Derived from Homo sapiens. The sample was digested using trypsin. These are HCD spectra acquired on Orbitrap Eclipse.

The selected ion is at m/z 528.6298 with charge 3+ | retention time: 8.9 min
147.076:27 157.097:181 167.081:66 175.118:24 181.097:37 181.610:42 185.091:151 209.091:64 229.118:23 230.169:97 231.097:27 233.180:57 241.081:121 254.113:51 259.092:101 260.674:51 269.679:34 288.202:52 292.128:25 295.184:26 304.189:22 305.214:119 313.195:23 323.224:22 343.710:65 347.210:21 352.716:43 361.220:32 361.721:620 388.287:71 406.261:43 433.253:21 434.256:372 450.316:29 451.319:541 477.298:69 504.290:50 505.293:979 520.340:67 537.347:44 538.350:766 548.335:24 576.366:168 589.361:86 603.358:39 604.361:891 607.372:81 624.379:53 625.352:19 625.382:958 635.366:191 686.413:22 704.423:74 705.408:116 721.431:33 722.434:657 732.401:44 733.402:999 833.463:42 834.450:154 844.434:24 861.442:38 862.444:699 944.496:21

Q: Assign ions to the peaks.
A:
ion	m/z
y1	451.32
y2	538.35
y2^2+	269.68
y3	625.38
y3^2+	313.20
y4	722.43
y4^2+	361.72
b1	434.26
b2	505.29
b3	604.36
b4	733.40
b5	862.44
y2-H2O	520.34
y2-H2O^2+	260.67
y3-H2O	607.37
y3-H2O^2+	304.19
y4-H2O	704.42
y4-NH3	705.41
y4-H2O^2+	352.72
y5-H2O	833.46
y5-NH3	834.45
b5-H2O	844.43
a1	406.26
a2	477.30
a3	576.37
int. PS-CO	157.10
int. PS-H2O	167.08
int. PS	185.09
int. VE	229.12
int. EE-CO	231.10
int. EE-H2O	241.08
int. EE	259.09
tag ion	305.21

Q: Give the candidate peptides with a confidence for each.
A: (tmtpro)-EAVEEPSSK(tmtpro) 99%

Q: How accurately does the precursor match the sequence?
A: Theory gives m/z 528.6306; the error is then -1.5 ppm.